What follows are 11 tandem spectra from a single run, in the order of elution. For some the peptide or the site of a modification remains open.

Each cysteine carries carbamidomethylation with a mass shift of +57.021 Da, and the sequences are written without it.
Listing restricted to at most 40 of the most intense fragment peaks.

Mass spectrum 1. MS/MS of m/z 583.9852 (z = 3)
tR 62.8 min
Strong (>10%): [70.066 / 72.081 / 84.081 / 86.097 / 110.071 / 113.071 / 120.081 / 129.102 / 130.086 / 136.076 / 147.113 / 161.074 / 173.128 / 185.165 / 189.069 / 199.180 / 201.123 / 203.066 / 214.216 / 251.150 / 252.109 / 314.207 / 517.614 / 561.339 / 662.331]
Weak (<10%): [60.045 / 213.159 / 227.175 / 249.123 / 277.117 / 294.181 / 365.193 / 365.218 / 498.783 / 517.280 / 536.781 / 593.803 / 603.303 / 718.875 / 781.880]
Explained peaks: 147.11 [y1 +K] | 294.18 [y2 +F] | 365.22 [y3 +A] | 561.34 [y5 +PV] | 536.78 [y9++] | 593.80 [y10++ +N] | 662.33 [y11++ +H] | 718.88 [y12++ +I] | 517.28 [y13+++ +L] | 201.12 [b2 +SL] | 314.21 [b3 +L] | 129.10 [y1-H2O] | 130.09 [y1-NH3] | 60.05 [a1] | 173.13 [a2] | 199.18 [int(LL-CO)] | 227.18 [int(LL)] | 251.15 [int(IH)] | 252.11 [int(HN)] | 365.19 [int(IHN)] | 70.07 [immonium P] | 72.08 [immonium V] | 84.08 [immonium K-NH3] | 86.10 [immonium L/I] | 110.07 [immonium H] | 120.08 [immonium F] | 136.08 [immonium Y] | 517.61 [y13+++ 13C]
Possible peptides:
- SLLIHNPNYHPVAFK | confident, 99%
Precursor mass error: -1.4 ppm
Residues whose order the peaks leave open: S1-L2, P7-H10, P11-V12

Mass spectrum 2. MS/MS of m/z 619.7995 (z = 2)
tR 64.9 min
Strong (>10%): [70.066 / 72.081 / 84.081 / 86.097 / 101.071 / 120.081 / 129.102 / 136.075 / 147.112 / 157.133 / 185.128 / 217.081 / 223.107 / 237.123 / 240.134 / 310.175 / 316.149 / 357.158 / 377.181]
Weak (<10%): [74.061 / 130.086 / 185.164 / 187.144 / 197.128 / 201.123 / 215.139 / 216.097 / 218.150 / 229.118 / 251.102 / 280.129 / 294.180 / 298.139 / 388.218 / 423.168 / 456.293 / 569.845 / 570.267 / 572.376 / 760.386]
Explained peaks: 147.11 [y1 +K] | 310.18 [y2 +Y] | 760.39 [y6] | 570.27 [y9++ +ESY] | 229.12 [b2 +VE] | 316.15 [b3 +S] | 129.10 [y1-H2O] | 130.09 [y1-NH3] | 298.14 [b3-H2O] | 201.12 [a2] | 217.08 [int(ES)] | 223.11 [int(SY-CO)] | 251.10 [int(SY)] | 72.08 [immonium V] | 84.08 [immonium K-NH3] | 86.10 [immonium L/I] | 136.08 [immonium Y]
Possible peptides:
- VESYSSYIYK | confident, 99%
Precursor mass error: -1.8 ppm
Residues whose order the peaks leave open: S5-I8

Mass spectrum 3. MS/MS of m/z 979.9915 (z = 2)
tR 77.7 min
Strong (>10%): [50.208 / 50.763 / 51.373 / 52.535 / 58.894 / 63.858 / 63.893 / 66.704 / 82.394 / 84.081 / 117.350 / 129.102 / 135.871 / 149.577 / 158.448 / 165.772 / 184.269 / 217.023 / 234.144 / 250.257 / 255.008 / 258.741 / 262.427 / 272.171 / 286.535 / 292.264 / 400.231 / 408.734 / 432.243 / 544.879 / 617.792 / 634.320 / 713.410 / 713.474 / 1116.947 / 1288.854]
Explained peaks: 234.14 [y2 +SK] | 432.24 [y4 +PT] | 634.32 [b5] | 129.10 [y1-H2O] | 84.08 [immonium K-NH3]
Possible peptides:
- KYENVFSLGDSSSLPTSK | possible, 60%

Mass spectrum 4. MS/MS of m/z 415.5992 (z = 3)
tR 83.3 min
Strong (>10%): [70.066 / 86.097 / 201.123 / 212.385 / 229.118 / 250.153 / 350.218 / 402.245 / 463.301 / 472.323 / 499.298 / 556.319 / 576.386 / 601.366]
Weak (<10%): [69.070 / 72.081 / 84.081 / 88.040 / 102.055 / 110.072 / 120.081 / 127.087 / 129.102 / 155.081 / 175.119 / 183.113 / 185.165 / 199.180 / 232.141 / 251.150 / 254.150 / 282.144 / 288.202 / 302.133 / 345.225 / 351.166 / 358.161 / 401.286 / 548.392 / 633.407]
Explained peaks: 175.12 [y1 +R] | 232.14 [y2 +G] | 345.23 [y3 +L] | 402.25 [y4 +G] | 499.30 [y5 +P] | 250.15 [y5++] | 556.32 [y6 +G] | 251.15 [b2 +LH] | 350.22 [b3 +V] | 463.30 [b4 +L] | 576.39 [b5 +I] | 548.39 [a5] | 127.09 [int(GP-CO)] | 155.08 [int(GP)] | 70.07 [immonium P] | 72.08 [immonium V] | 86.10 [immonium L/I] | 110.07 [immonium H]
Possible peptides:
- LHVLIIGPGLGR | confident, 99%
Precursor mass error: -0.6 ppm
Residues whose order the peaks leave open: L1-H2

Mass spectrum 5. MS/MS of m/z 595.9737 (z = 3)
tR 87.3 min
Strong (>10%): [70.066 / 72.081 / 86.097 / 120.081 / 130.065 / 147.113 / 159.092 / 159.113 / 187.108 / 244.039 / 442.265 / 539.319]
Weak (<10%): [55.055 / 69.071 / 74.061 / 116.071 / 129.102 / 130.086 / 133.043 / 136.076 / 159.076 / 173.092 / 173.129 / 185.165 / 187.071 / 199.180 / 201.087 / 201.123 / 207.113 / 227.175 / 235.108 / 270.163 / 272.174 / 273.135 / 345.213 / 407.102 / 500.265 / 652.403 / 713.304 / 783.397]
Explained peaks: 147.11 [y1 +K] | 74.06 [y1++] | 345.21 [y3 +PT] | 442.27 [y4 +P] | 539.32 [y5 +P] | 270.16 [y5++] | 652.40 [y6 +I] | 129.10 [y1-H2O] | 130.09 [y1-NH3] | 116.07 [y2-NH3++] | 173.09 [int(TA)] | 70.07 [immonium P] | 86.10 [immonium L/I] | 133.04 [immonium C(cam)] | 159.09 [immonium W]
Possible peptides:
- LANM[+15.9949]GITACWIPPPTK | probable, 90%
Precursor mass error: +2.2 ppm
Residues whose order the peaks leave open: L1-W10, P14-T15

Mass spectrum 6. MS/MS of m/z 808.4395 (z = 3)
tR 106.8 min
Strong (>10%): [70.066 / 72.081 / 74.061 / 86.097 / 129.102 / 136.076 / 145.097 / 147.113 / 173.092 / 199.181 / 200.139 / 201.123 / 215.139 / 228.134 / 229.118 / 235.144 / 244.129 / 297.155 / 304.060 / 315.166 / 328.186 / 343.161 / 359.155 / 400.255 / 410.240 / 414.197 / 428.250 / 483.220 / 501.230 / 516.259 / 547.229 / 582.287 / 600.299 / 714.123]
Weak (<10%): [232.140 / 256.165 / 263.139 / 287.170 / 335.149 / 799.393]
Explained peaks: 147.11 [y1 +K] | 74.06 [y1++] | 173.09 [b2 +TA] | 244.13 [b3 +A] | 315.17 [b4 +A] | 428.25 [b5 +I] | 129.10 [y1-H2O] | 287.17 [y3-H2O] | 297.16 [b4-H2O] | 410.24 [b5-H2O] | 145.10 [a2] | 400.26 [a5] | 200.14 [int(NL-CO)] | 215.14 [int(IT)] | 228.13 [int(NL)] | 256.17 [int(AAI)] | 70.07 [immonium P] | 72.08 [immonium V] | 86.10 [immonium L/I]
Possible peptides:
- TAAAITGQSPVLTHNLVALMETGK | possible, 60%

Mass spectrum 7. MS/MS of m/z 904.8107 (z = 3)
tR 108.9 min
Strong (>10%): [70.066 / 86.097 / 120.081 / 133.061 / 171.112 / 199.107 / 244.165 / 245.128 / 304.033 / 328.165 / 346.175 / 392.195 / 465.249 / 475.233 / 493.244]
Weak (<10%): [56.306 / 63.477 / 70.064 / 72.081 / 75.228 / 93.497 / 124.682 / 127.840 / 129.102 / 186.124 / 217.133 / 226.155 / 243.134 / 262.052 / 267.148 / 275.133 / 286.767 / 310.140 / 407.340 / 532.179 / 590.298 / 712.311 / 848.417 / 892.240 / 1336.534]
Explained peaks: 244.17 [y2 +PK] | 199.11 [b2 +TP] | 346.18 [b3 +F] | 493.24 [b4 +F] | 590.30 [b5 +P] | 129.10 [y1-H2O] | 226.16 [y2-H2O] | 328.17 [b3-H2O] | 475.23 [b4-H2O] | 171.11 [a2] | 465.25 [a4] | 217.13 [int(PF-CO)] | 245.13 [int(PF)] | 310.14 [int(PPD)] | 392.20 [int(PFF)] | 70.07 [immonium P] | 86.10 [immonium L/I] | 120.08 [immonium F]
Possible peptides:
- TPFFPPDTPITSGPLKDESSGAILPK | possible, 60%

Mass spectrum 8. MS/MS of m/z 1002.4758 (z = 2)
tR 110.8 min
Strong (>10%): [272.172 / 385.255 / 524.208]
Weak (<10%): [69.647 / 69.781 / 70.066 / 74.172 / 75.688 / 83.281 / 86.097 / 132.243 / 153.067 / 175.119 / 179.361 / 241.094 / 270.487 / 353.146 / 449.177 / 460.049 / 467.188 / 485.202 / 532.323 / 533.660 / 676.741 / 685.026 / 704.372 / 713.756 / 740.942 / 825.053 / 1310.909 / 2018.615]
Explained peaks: 175.12 [y1 +R] | 272.17 [y2 +P] | 385.26 [y3 +I] | 532.32 [y4 +F] | 704.37 [y6 +GD] | 485.20 [b5] | 353.15 [b4-H2O] | 467.19 [b5-H2O] | 524.21 [b6-H2O] | 70.07 [immonium P] | 86.10 [immonium L/I]
Possible peptides:
- EPGSNGPGFNETLGDFIPR | probable, 90%
Precursor mass error: -0.7 ppm
Residues whose order the peaks leave open: E1-N5, G6-L13, G14-D15

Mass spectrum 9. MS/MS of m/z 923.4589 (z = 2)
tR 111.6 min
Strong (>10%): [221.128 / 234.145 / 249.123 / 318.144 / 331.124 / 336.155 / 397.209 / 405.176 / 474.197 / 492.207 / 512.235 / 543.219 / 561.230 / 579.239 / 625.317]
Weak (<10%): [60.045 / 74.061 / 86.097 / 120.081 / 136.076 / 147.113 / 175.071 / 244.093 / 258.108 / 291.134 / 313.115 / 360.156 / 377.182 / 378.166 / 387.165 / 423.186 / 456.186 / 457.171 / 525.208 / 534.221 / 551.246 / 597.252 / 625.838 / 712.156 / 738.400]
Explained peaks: 147.11 [y1 +K] | 234.15 [y2 +S] | 397.21 [y3 +Y] | 512.24 [y4 +D] | 625.32 [y5 +L] | 738.40 [y6 +L] | 249.12 [b2 +TF] | 336.16 [b3 +S] | 423.19 [b4 +S] | 597.25 [b6 +SS] | 318.14 [b3-H2O] | 405.18 [b4-H2O] | 492.21 [b5-H2O] | 579.24 [b6-H2O] | 74.06 [a1] | 221.13 [a2] | 175.07 [int(SS)] | 60.05 [immonium S] | 86.10 [immonium L/I] | 120.08 [immonium F] | 136.08 [immonium Y]
Possible peptides:
- TFSSSSPDVSLLLDYSK | confident, 99%
Precursor mass error: -0.6 ppm
Residues whose order the peaks leave open: T1-F2, P7-L11

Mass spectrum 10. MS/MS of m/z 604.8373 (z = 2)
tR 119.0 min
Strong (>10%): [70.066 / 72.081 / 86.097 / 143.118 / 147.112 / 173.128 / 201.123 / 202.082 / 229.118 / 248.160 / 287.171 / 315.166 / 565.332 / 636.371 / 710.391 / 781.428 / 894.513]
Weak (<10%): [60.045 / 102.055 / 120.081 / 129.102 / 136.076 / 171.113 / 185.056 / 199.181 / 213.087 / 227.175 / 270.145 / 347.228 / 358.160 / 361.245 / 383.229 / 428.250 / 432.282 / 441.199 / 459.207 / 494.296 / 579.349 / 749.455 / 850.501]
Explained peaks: 147.11 [y1 +K] | 248.16 [y2 +T] | 361.25 [y3 +L] | 432.28 [y4 +A] | 579.35 [y5 +F] | 710.39 [y6 +M] | 781.43 [y7 +A] | 894.51 [y8 +L] | 202.08 [b2 +SN] | 315.17 [b3 +I] | 428.25 [b4 +L] | 129.10 [y1-H2O] | 185.06 [b2-NH3] | 60.05 [a1] | 287.17 [a3] | 199.18 [int(IL-CO)] | 227.18 [int(IL)] | 86.10 [immonium L/I] | 120.08 [immonium F]
Possible peptides:
- SNILAMFALTK | confident, 99%
Precursor mass error: -2.8 ppm
Residues whose order the peaks leave open: S1-N2

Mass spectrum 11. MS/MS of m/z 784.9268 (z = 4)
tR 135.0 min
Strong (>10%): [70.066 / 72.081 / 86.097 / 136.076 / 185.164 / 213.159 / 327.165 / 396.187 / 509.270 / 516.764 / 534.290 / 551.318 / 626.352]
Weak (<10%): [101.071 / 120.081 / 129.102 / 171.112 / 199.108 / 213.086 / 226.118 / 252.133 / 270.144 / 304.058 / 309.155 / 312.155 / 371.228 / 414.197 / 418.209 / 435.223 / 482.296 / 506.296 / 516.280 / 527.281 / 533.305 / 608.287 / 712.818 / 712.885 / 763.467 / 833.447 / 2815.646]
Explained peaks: 608.29 [y6] | 516.76 [y10++] | 213.16 [b2 +LV] | 482.30 [b5 +PTA] | 763.47 [b8 +PAL] | 129.10 [y1-H2O] | 185.16 [a2] | 171.11 [int(PT-CO)] | 199.11 [int(PT)] | 213.09 [int(PD)] | 226.12 [int(PQ)] | 252.13 [int(PTA-H2O)] | 270.14 [int(PTA)] | 309.16 [int(PTQ-H2O)] | 312.16 [int(VPD)] | 327.17 [int(PTQ)] | 414.20 [int(PTQS)] | 435.22 [int(YASI)] | 527.28 [int(PTQSL)] | 551.32 [int(PTAPAL)] | 626.35 [int(PTQSLV)] | 70.07 [immonium P] | 72.08 [immonium V] | 86.10 [immonium L/I] | 101.07 [immonium Q] | 136.08 [immonium Y]
Possible peptides:
- LVPTAPALPQGYASIPTQSLVPDVLSDASTK | possible, 60%

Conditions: The sample originates from Cryptococcus neoformans VNI. The digesting enzyme was trypsin. Instrument | Q Exactive HF.